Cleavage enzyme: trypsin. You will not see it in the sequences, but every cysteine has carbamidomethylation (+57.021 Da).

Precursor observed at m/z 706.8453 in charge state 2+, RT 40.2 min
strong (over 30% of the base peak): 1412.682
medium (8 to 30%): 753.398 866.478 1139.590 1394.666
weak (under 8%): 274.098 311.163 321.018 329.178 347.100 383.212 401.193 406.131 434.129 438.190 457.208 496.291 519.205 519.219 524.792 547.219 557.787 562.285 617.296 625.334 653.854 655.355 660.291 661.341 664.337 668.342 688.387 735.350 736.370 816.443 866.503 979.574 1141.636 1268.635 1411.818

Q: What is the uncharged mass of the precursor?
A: The value is 1411.676 Da, the product of (m/z − 1.00728) and 2.

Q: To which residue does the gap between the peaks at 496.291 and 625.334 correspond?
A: For a gap of 129.043, the match is glutamate (E), with residue mass 129.043.

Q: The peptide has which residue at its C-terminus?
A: Arginine, R.

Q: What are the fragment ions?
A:
  383.212 y(3) +AHR
  496.291 y(4) +L
  625.334 y(5) +E
  753.398 y(6) +Q
  866.478 y(7) +L
  979.574 y(8) +I
  1139.590 y(9) +C
  1268.635 y(10) +E
  274.098 b(3) +SGE
  434.129 b(4) +C
  547.219 b(5) +I
  660.291 b(6) +L
  736.370 y(6)-NH3
  519.219 a(5)
  1412.682 precursor
  347.100 int. GEC

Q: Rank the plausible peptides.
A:
  SGECILQELAHR [0.99]

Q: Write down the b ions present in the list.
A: b3, b4, b5 and b6.

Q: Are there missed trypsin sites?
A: No, none.